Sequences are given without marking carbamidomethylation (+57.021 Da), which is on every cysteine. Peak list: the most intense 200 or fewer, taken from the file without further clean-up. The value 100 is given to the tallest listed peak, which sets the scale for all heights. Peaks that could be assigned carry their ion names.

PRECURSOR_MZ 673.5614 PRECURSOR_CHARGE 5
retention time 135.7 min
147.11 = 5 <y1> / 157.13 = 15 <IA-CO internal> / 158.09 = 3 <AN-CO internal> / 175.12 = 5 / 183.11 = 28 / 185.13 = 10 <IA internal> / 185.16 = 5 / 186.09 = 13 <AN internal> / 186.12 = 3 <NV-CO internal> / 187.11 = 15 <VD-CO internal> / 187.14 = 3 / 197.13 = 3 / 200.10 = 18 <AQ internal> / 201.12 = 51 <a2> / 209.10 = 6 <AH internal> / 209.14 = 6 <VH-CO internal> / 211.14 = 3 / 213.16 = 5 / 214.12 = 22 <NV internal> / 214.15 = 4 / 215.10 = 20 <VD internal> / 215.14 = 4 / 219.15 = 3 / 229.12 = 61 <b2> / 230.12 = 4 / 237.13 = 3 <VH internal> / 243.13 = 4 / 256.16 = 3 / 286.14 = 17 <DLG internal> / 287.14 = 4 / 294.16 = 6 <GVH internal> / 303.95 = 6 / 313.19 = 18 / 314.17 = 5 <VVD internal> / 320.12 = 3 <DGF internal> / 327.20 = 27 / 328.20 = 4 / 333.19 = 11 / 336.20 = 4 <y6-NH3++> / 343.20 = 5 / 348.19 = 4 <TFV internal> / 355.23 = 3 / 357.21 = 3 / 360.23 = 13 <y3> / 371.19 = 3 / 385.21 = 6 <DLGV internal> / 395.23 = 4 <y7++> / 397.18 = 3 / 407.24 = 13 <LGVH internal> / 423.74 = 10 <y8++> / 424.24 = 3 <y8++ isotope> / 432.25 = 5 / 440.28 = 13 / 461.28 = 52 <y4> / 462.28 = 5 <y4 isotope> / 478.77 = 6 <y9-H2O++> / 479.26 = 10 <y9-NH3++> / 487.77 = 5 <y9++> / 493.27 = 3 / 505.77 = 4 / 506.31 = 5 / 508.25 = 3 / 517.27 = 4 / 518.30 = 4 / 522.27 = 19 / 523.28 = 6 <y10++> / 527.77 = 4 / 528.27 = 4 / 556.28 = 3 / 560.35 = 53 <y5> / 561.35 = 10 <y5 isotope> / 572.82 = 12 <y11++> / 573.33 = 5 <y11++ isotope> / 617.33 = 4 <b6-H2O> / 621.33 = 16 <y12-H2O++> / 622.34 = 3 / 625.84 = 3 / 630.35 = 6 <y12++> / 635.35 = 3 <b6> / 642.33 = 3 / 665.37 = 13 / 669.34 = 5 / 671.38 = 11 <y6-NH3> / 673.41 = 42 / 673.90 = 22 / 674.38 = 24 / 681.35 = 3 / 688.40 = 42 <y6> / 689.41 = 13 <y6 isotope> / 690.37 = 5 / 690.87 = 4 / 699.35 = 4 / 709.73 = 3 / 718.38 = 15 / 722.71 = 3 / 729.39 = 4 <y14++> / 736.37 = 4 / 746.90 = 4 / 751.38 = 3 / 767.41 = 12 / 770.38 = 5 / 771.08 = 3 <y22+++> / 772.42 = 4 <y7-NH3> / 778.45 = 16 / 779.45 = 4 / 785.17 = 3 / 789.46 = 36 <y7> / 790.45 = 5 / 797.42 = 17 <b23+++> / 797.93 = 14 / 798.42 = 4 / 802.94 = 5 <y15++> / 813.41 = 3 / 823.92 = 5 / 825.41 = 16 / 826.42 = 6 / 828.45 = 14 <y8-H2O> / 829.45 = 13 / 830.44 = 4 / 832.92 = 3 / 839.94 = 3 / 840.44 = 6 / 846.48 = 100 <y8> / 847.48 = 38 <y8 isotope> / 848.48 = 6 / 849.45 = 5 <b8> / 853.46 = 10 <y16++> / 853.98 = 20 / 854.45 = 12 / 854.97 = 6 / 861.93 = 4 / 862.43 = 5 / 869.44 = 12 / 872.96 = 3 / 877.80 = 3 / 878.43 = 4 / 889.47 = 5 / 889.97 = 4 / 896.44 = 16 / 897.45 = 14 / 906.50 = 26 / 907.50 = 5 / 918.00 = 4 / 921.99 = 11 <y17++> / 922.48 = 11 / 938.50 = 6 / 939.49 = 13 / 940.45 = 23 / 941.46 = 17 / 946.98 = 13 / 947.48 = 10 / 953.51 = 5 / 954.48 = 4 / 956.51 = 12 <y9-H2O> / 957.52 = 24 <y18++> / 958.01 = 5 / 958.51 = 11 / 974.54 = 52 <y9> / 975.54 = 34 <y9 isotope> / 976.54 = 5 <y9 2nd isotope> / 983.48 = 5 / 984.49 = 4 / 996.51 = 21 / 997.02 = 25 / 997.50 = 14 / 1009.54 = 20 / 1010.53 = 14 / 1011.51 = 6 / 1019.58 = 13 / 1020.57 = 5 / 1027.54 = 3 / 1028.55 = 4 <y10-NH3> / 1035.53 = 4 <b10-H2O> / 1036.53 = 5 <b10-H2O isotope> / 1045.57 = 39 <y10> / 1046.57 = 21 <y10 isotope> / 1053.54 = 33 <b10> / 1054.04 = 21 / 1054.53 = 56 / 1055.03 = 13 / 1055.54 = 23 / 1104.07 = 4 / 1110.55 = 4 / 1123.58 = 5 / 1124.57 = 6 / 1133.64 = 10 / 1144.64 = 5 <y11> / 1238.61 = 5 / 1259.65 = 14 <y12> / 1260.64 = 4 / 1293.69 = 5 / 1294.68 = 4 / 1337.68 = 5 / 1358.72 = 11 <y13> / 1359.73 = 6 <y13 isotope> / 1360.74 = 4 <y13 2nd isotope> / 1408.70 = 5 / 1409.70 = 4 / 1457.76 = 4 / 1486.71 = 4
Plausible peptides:
#1 IDLGVHVDGFIANVAHTFVVDVAQGTQVTGRK, probability 98%
Error: -0.9 ppm; Matched intensity: 51%; Cleavages seen: 21 of 31; Protein: Proliferation-associated protein 2G4 (PA2G4, Q9UQ80); Protein's organism: Homo sapiens; Precursor neutral mass: 3362.771 Da; Order not shown by the fragments: I1-D2, L3-H6, V7-D8, G9-F10, I11-V14, G30-R31

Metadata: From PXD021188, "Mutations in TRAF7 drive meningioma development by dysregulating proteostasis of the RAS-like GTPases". The analysed material came from Homo sapiens. Sample details: material: primary meningeal cells; extract: tryptic digest, total proteome. Proteins were digested with trypsin. Recorded on Q Exactive HF.